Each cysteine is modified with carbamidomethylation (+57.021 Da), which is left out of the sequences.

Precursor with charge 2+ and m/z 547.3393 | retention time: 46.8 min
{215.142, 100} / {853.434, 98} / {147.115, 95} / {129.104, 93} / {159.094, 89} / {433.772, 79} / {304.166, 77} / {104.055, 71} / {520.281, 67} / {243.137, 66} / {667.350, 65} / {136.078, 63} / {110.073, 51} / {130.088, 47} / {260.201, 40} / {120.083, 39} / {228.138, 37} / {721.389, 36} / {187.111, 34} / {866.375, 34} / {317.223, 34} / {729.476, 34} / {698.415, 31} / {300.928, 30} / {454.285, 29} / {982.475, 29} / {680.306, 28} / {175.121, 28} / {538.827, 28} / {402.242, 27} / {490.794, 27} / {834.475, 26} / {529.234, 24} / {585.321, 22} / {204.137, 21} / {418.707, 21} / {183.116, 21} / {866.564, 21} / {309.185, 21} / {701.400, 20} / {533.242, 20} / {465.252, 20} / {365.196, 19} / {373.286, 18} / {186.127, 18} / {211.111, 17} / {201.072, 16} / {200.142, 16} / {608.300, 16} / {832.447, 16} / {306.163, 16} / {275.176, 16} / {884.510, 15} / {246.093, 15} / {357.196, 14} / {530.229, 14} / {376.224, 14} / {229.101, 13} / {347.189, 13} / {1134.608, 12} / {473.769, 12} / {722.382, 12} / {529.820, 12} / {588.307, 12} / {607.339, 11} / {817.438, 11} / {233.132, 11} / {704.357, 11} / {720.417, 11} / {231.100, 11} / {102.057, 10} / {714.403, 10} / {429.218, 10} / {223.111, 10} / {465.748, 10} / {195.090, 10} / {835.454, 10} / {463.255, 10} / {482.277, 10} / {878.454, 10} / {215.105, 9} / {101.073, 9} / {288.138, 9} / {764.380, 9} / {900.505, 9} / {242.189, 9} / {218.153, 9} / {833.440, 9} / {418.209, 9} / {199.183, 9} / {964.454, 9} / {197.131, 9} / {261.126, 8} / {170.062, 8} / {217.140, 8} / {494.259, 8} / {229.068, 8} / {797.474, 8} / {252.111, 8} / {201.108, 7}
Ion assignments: 110.073 -> immonium H, 129.104 -> y1-18, 130.088 -> y1-17, 147.115 -> y1, 159.094 -> immonium W, 200.142 -> a2, 211.111 -> b2-17, 228.138 -> b2, 242.189 -> y2-18, 260.201 -> y2, 347.189 -> b3-18, 357.196 -> int. GWI, 365.196 -> b3, 373.286 -> y3, 433.772 -> y7^2, 482.277 -> y8-17^2, 490.794 -> y8^2, 494.259 -> int. HGWI, 538.827 -> parent-17^2, 608.300 -> b5, 704.357 -> b6-17, 721.389 -> b6, 729.476 -> y6, 834.475 -> b7
Candidate peptides:
1. LNHGWILLK [0.99]
Monoisotopic mass: 1092.6444 Da; Precursor mass error: +17.9 ppm; Backbone bonds with an ion: 7 of 8; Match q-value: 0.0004; Observed mass: 1092.664 Da; Order not fixed by the main ion series: G4-W5
Probable co-eluting peptide: IEWFGSTGKA, 2+, precursor 548.28. Ions: 218.153 -> y2, 243.137 -> b2, 275.176 -> y3, 376.224 -> y4, 429.218 -> b3, 463.255 -> y5, 520.281 -> y6, 667.350 -> y7, 853.434 -> y8, 982.475 -> y9

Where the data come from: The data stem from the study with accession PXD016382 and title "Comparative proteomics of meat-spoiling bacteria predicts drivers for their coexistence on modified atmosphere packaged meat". Conditions of this sample: material: bacterial cells; medium: meat simulation medium; time: exponential growth phase. Cleavage enzyme: trypsin. Mass spectrometer Q Exactive HF-X, fragmentation HCD.